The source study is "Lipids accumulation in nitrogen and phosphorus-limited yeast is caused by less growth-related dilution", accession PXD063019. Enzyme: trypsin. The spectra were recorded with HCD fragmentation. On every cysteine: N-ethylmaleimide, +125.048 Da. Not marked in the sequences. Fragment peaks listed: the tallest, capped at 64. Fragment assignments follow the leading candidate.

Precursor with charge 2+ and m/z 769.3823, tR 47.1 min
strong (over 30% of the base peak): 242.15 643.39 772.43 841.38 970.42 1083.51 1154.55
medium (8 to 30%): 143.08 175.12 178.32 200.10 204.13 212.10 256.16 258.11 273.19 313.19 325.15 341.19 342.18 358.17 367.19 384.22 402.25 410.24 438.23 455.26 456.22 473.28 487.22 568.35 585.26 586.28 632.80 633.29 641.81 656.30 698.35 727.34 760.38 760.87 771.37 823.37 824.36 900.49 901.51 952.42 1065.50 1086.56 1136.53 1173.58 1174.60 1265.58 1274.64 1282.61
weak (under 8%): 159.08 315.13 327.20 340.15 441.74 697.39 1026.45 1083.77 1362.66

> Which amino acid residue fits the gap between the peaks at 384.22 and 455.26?
Difference 71.04, in line with alanine (A) (residue mass 71.04).

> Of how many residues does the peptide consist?
Length: 15 residues.

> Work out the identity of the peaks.
143.08 is b2, 200.10 is internal QA, 204.13 is y2, 242.15 is internal LQ, 256.16 is b3, 313.19 is internal ALQ, 315.13 is internal ENA, 341.19 is y3, 367.19 is b4-NH3, 384.22 is b4, 438.23 is b5-NH3, 455.26 is b5, 456.22 is y4, 568.35 is b6, 585.26 is y5, 632.80 is y12-H2O++, 633.29 is y12-NH3++, 641.81 is y12++, 656.30 is y6, 697.39 is b7, 698.35 is y13++, 727.34 is y7, 760.38 is prec-H2O++, 760.87 is prec-NH3++, 823.37 is y8-H2O, 824.36 is y8-NH3, 841.38 is y8, 952.42 is y9-H2O, 970.42 is y9, 1065.50 is y10-H2O, 1083.51 is y10, 1136.53 is y11-H2O, 1154.55 is y11, 1265.58 is y12-NH3, 1282.61 is y12

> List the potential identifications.
#1 AALQALENAAEDHGK - 0.99

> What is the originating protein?
CCT-beta (AAT19DRAFT_8410, A0A2T0AH70, Rhodotorula toruloides), residues 130 to 144 (shared; other genes: 2).

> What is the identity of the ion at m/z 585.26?
m/z 585.26 is y5: the last 5 residues (EDHGK), charge 1+.

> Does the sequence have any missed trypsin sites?
Zero.

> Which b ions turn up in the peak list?
b2, b3, b4, b5, b6 and b7.